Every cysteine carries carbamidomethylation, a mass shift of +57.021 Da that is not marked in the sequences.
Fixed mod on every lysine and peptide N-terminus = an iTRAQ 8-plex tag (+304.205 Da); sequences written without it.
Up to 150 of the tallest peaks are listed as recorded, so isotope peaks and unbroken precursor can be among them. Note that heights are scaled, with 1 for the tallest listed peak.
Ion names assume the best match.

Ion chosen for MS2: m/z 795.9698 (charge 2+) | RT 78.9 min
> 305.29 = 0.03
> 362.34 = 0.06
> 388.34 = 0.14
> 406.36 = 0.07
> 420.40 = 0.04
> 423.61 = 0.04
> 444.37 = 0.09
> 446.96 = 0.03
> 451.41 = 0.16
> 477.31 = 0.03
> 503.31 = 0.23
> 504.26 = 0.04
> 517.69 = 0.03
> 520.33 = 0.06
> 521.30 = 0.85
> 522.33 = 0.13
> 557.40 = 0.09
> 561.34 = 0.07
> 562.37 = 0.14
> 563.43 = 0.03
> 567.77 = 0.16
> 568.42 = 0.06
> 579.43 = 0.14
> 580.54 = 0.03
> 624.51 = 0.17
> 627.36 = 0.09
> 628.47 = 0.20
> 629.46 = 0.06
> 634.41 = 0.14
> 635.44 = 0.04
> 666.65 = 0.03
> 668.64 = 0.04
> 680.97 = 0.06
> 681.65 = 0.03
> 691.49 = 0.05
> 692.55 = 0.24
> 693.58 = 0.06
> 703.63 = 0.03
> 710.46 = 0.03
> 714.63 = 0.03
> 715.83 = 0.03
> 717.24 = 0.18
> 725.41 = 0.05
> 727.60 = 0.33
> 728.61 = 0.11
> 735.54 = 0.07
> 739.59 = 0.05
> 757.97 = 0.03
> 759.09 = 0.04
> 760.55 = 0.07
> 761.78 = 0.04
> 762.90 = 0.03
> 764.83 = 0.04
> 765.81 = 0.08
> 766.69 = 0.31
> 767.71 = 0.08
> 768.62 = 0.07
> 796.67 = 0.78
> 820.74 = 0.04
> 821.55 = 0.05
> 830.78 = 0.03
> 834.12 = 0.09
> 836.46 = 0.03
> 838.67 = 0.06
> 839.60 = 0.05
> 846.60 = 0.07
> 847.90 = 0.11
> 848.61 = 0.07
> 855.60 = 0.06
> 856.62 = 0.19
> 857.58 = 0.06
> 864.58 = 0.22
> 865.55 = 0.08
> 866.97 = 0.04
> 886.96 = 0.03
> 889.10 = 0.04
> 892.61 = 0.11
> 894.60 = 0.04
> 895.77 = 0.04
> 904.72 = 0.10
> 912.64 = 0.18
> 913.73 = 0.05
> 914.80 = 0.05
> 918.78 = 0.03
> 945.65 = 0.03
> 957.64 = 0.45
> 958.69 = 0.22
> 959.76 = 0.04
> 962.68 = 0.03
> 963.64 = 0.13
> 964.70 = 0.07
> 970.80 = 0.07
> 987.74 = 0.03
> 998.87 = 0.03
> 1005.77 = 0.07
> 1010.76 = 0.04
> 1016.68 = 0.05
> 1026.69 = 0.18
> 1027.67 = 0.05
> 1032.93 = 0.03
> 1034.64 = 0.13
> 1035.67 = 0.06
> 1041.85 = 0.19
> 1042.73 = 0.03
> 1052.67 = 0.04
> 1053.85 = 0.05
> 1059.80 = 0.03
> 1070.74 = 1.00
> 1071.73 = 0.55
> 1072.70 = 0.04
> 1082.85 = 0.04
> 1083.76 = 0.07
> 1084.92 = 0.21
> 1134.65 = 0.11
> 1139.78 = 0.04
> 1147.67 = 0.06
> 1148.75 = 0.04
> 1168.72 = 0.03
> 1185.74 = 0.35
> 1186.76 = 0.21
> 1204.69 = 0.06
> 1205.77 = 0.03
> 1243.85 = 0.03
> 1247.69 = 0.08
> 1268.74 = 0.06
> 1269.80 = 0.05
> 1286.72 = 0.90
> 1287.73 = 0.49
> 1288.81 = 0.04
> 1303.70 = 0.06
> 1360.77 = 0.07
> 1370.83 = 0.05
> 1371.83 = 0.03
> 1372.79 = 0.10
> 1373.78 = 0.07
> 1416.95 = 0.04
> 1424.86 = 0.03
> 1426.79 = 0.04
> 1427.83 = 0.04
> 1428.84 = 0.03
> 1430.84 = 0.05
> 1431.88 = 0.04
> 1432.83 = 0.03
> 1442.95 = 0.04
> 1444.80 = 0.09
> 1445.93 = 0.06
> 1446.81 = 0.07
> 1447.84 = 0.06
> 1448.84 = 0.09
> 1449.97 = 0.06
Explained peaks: 444.37: y4 | 557.40: y5 +L | 628.47: y6 +A | 727.60: y7 +V | 856.62: y8 +E | 957.64: y9 +T | 1070.74: y10 +I | 1185.74: y11 +D | 406.36: b1 +T | 521.30: b2 +D | 634.41: b3 +I | 735.54: b4 +T | 864.58: b5 +E | 963.64: b6 +V | 1034.64: b7 +A | 1147.67: b8 +L | 1204.69: b9 +G | 1416.95: b11 +VL | 838.67: y8-H2O | 1052.67: y10-H2O | 1168.72: y11-NH3 | 503.31: b2-H2O | 846.60: b5-H2O | 945.65: b6-H2O | 1016.68: b7-H2O | 504.26: b2-H2O isotope | 522.33: b2 isotope | 629.46: y6 isotope | 635.44: b3 isotope | 728.61: y7 isotope | 857.58: y8 isotope | 865.55: b5 isotope | 958.69: y9 isotope | 964.70: b6 isotope | 1035.67: b7 isotope | 1071.73: y10 isotope | 1148.75: b8 isotope | 1205.77: b9 isotope
Call: TDITEVALGVLR
Certainty: confident, 99%
Runners-up: none in contention
Modified residues: only the fixed ones
Elemental formula: C63[13C]7H123N18[15N]O22
Theoretical neutral mass: 1589.9295 Da
Mass error: -2.8 ppm
Intensity explained: 40%
Bond coverage: 10 of 11
Source protein: NADPH:adrenodoxin oxidoreductase, mitochondrial (Fdxr, P56522)
Order not fixed by the main ion series: V10-L11

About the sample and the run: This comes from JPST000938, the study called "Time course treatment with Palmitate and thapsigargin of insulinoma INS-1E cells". Origin (species): Rattus rattus. Recorded for this sample: material: INS-1E insulinoma cells; strain: INS-1E. Cleavage enzyme: trypsin. Data were collected with CID fragmentation on LTQ Orbitrap Velos. Expect fragment mass errors of up to 0.5 m/z.